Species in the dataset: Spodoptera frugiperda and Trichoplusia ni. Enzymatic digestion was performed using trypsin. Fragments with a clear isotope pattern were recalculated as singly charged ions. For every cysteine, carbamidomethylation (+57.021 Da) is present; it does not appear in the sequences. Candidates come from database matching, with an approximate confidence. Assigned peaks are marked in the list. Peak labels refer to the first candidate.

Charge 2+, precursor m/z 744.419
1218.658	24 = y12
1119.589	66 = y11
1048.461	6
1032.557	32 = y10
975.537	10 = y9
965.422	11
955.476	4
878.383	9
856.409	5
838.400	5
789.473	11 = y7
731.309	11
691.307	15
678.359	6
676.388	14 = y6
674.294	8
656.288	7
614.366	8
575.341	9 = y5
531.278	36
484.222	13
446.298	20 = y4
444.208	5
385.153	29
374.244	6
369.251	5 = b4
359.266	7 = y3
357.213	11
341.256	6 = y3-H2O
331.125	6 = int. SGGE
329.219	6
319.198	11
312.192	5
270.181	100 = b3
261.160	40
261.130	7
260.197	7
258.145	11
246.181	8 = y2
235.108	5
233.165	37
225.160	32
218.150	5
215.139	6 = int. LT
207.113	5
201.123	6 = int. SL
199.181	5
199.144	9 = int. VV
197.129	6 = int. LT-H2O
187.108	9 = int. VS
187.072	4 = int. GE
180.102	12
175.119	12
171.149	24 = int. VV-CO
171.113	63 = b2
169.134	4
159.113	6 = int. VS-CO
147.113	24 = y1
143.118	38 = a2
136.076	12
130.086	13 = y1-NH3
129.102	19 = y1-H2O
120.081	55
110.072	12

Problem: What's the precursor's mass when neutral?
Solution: M = (m/z − 1.00728) × 2 = 1486.823 Da.

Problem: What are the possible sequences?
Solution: GLVVSGGELTESLVK - 0.99

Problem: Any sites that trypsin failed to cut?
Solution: None present.

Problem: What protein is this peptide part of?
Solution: Tubulin-specific chaperone D (LOC118268415, A0A9R0F6J7, Spodoptera frugiperda), residues 994 to 1008; the same sequence is also encoded elsewhere (other genes: 1).

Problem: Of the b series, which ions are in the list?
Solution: b2, b3 and b4.

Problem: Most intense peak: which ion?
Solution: m/z 270.181 is labelled b3, which refers to the first 3 residues (GLV), charge 1+.